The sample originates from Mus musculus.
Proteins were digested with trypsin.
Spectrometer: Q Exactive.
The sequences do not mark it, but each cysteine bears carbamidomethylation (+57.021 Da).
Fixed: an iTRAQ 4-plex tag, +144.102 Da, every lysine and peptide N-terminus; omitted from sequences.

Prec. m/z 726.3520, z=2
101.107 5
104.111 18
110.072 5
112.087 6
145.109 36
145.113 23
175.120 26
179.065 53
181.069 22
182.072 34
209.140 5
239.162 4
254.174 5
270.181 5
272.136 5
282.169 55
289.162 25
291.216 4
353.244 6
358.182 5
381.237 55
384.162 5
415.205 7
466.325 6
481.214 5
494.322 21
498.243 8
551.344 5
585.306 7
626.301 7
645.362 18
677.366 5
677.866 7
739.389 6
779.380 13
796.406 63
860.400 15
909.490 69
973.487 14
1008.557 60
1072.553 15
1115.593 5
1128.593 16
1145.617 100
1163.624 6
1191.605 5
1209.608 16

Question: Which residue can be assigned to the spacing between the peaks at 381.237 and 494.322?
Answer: Here the gap is 113.085, a match for leucine or isoleucine (L/I) with its residue mass of 113.084.

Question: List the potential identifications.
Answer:
* HVIGLQM(+15.99)GS(+79.97)NR (prob. 0.99)

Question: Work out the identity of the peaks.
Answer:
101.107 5 unknown
104.111 18 unknown
110.072 5 Imm-H
112.087 6 Imm-R-NH3
145.109 36 cleaved tag
145.113 23 unknown
175.120 26 y1
179.065 53 unknown
181.069 22 unknown
182.072 34 unknown
209.140 5 unknown
239.162 4 unknown
254.174 5 a1
270.181 5 int. VIG
272.136 5 y2-NH3
282.169 55 b1
289.162 25 y2
291.216 4 unknown
353.244 6 a2
358.182 5 y3-H3PO4
381.237 55 b2
384.162 5 unknown
415.205 7 y4-H3PO4
466.325 6 a3
481.214 5 unknown
494.322 21 b3
498.243 8 unknown
551.344 5 b4
585.306 7 unknown
626.301 7 unknown
645.362 18 unknown
677.366 5 precursor-H3PO4 2+
677.866 7 precursor-H3PO4 2+ M+1
739.389 6 unknown
779.380 13 unknown
796.406 63 unknown
860.400 15 y8-H3PO4
909.490 69 unknown
973.487 14 y9-H3PO4
1008.557 60 unknown
1072.553 15 y10-H3PO4
1115.593 5 unknown
1128.593 16 unknown
1145.617 100 unknown
1163.624 6 unknown
1191.605 5 unknown
1209.608 16 unknown

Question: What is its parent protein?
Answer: Transgelin (Tagln, P37804), residues 173 to 183.